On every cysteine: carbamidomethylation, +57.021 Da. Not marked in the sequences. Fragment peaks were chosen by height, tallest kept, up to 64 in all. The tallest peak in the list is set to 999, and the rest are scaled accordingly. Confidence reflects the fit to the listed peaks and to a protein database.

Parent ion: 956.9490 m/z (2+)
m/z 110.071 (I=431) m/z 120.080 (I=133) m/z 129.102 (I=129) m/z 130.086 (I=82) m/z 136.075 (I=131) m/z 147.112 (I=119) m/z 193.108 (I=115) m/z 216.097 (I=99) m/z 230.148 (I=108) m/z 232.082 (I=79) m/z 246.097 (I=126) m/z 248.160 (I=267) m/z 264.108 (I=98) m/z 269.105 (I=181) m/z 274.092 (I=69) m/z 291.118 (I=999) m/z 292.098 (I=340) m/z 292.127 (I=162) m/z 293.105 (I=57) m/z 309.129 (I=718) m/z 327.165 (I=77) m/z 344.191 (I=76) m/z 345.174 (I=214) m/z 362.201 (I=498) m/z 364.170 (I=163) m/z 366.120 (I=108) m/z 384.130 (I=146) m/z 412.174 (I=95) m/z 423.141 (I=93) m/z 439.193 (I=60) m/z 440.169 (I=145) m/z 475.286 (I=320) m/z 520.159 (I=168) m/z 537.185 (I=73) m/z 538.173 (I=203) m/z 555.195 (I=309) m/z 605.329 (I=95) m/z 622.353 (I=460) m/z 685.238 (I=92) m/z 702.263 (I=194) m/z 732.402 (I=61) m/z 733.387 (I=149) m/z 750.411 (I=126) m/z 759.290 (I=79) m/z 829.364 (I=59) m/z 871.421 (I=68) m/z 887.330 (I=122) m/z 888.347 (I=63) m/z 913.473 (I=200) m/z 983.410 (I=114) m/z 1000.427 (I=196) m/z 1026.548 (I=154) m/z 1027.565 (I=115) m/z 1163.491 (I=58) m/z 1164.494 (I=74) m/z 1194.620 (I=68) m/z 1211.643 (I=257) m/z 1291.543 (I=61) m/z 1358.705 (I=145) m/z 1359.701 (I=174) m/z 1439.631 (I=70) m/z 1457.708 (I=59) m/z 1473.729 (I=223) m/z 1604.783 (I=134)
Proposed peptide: GNHMDFGQLYQFLNTK (confidence 0.99)
Modified residues: none
Chemical formula: C86H125N23O25S
Share of listed intensity explained: 83%
Protein: RWD domain-containing protein 2B (RWDD2B, P57060)
Residues: 289-304
Organism: Homo sapiens
Precursor neutral mass: 1911.883 Da
Residues the ladder does not order: G1-N2
Peak assignments:
110.071 immonium H
120.080 immonium F
129.102 y1-H2O
130.086 y1-NH3
136.075 immonium Y
147.112 y1
216.097 NT internal
230.148 y2-H2O
248.160 y2
269.105 HM internal
291.118 b3-H2O
292.127 YQ internal
309.129 b3
344.191 y3-H2O
345.174 y3-NH3
362.201 y3
384.130 HMD internal
412.174 a4
423.141 b4-NH3
439.193 YQF internal
440.169 b4
475.286 y4
537.185 b5-H2O
538.173 b5-NH3
555.195 b5
605.329 y5-NH3
622.353 y5
685.238 b6-NH3
702.263 b6
732.402 y6-H2O
733.387 y6-NH3
750.411 y6
759.290 b7
871.421 y14++
913.473 y7
983.410 b9-NH3
1000.427 b9
1026.548 y8
1163.491 b10
1164.494 b10 isotope
1194.620 y10-NH3
1211.643 y10
1291.543 b11
1358.705 y11
1359.701 y11 isotope
1473.729 y12
1604.783 y13

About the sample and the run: The analysed material came from Homo sapiens. Enzyme: trypsin. For these spectra the fragmentation method was HCD.